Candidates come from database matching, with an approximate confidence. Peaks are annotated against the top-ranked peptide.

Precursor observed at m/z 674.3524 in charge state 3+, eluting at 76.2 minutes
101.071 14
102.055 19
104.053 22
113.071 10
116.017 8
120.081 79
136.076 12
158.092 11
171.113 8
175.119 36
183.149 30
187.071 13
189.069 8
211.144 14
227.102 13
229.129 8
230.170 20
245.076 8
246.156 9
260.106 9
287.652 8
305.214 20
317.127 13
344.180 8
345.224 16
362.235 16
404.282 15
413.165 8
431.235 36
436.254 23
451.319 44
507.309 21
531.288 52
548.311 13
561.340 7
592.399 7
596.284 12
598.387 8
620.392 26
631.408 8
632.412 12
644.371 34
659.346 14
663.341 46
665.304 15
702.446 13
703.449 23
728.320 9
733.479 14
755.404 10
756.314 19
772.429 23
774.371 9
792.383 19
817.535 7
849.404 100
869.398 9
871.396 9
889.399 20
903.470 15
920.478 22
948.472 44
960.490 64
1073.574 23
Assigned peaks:
- imm Q, 101.071
- imm E, 102.055
- imm M, 104.053
- y1-NH3+, 158.092
- int IG, 171.113
- y1+, 175.119
- int EG, 187.071
- int GM, 189.069
- y2-NH3+, 229.129
- int DE, 245.076
- y2+, 246.156
- int MQ, 260.106
- cleaved tag, 305.214
- int GMQ, 317.127
- y3+, 345.224
- b1+, 362.235
- y5+, 531.288
- b2+, 548.311
- y6+, 644.371
- b3+, 663.341
- y7-NH3+, 755.404
- y7+, 772.429
- b4-H2O+, 774.371
- b4+, 792.383
- b5+, 849.404
- y8+, 903.470
- a6+, 920.478
- b6+, 948.472
- y9+, 960.490
- y10+, 1073.574
Ranking:
1) (+304.21)-GWDEGVIGMQIGEVAR [99%]
Calculated mass: 2020.0373 Da; Intensity explained: 55%; Bonds covered: 14 of 15; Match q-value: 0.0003; Source protein: Peptidyl-prolyl cis-trans isomerase FKBP12 (FKBP12, Q8LGG0); Location: 62-77; Species: Arabidopsis thaliana; Order not shown by the fragments: G12-E13

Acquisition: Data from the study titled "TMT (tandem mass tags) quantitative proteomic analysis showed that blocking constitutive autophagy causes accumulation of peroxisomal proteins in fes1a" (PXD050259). Sample origin: Arabidopsis thaliana. Proteins were proteolysed with trypsin. Fragmentation was carried out by HCD, with Q Exactive HF as the instrument.